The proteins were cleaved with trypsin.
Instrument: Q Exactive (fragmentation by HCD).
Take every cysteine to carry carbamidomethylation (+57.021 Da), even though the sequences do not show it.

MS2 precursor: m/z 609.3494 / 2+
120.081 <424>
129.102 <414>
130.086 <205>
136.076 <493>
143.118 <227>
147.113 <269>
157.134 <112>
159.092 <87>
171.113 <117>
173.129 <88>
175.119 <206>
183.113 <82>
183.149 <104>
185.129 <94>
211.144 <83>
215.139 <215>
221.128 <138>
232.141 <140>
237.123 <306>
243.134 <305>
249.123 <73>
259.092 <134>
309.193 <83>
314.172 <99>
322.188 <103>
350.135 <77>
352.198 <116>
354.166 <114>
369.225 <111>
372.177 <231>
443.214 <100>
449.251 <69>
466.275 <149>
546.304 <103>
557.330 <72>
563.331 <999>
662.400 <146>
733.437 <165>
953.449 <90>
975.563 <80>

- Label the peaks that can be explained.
  175.119: y1 +R
369.225: y3 +PP
466.275: y4 +P
563.331: y5 +P
662.400: y6 +V
733.437: y7 +A
975.563: y9 +EL
243.134: b2 +IE
372.177: b3 +E
352.198: y3-NH3
449.251: y4-NH3
546.304: y5-NH3
354.166: b3-H2O
215.139: a2
143.118: int(AV-CO)
157.134: int(LA-CO)
171.113: int(AV)
185.129: int(LA)
259.092: int(EE)
314.172: int(ELA)
443.214: int(EELA)

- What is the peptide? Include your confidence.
  IEELAVPPPPR
Confidence: near certain, 99%